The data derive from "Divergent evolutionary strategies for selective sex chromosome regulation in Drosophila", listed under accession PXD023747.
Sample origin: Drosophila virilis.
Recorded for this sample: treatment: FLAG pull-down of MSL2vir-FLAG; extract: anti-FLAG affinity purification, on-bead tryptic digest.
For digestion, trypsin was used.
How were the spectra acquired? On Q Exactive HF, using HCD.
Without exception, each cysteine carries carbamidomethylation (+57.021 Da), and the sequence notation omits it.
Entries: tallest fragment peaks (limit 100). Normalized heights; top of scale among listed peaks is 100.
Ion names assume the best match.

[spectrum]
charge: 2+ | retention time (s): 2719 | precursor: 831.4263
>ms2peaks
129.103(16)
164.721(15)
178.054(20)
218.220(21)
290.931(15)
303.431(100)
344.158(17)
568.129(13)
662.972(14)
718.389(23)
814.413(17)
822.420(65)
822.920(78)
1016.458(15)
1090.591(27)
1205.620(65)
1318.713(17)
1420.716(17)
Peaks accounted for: [(344.16, "b3"), (718.39, "y6"), (822.42, "p-H2O^2+"), (822.92, "p-NH3^2+"), (1090.59, "y10"), (1205.62, "y11"), (1318.71, "y12")]
Assignment: QNTIDSATIKENTAR (confidence 90%)
Formula: C67H116N22O27
Precursor mass error: +0.0 ppm
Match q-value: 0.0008
Protein: MAP/microtubule affinity-regulating kinase 3 (Dvir\GJ20472, B4LNW1)
Organism: Drosophila virilis
Neutral mass: 1660.838 Da